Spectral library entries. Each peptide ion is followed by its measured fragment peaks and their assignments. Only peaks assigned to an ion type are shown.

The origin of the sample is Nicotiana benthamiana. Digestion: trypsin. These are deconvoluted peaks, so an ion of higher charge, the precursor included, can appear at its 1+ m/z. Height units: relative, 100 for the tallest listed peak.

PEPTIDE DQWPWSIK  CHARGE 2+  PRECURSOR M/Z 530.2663
129.102 8 y1-H2O
130.086 6 y1-NH3
147.113 12 y1
159.092 32 W immonium
216.098 5 a2
226.082 9 b2-H2O
227.066 16 b2-NH3
244.093 57 b2
260.197 5 y2
347.229 16 y3
353.161 5 int(PWS-H2O)
371.171 9 int(PWS)
430.172 3 b3
484.255 3 int(PWSI)
533.307 8 y4
612.351 3 y5-H2O
630.360 100 y5
798.426 11 y6-H2O
816.439 63 y6
927.471 5 y7-NH3
Assignment confidence: 0.99

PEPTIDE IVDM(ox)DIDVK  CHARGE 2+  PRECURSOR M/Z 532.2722
129.102 73 y1-H2O
130.086 20 y1-NH3
147.113 48 y1
185.165 100 a2
213.160 28 b2
246.181 30 y2
361.209 12 y3
736.351 12 y6
851.380 100 y7
886.449 13 y8-CH4SO
950.449 46 y8
Assignment confidence: 0.99

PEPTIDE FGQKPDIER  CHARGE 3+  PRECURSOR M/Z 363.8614
112.087 3 R-NH3 immonium
120.081 100 F immonium
175.119 18 y1
177.102 4 a2
315.166 3 y5++
379.214 7 y6++
417.245 8 y3
434.237 3 y7-H2O++
532.273 3 y4
629.325 67 y5
757.420 8 y6
868.455 3 y7-NH3
925.475 6 y8-NH3
942.500 21 y8
Assignment confidence: 0.99

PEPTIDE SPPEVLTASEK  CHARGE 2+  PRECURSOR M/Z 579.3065
129.102 21 y1-H2O
130.086 5 y1-NH3
147.113 12 y1
157.097 54 a2
185.092 24 b2
187.144 4 int(LT-CO)
199.108 5 int(PE-CO)
209.092 2 int(PE-H2O)
215.139 4 int(LT)
227.103 5 int(PE)
326.171 4 int(PEV)
434.226 2 y4
535.268 5 y5
648.357 7 y6
747.424 9 y7
876.468 8 y8
955.510 2 y9-H2O
973.519 100 y9
1070.573 39 y10
Assignment confidence: 0.99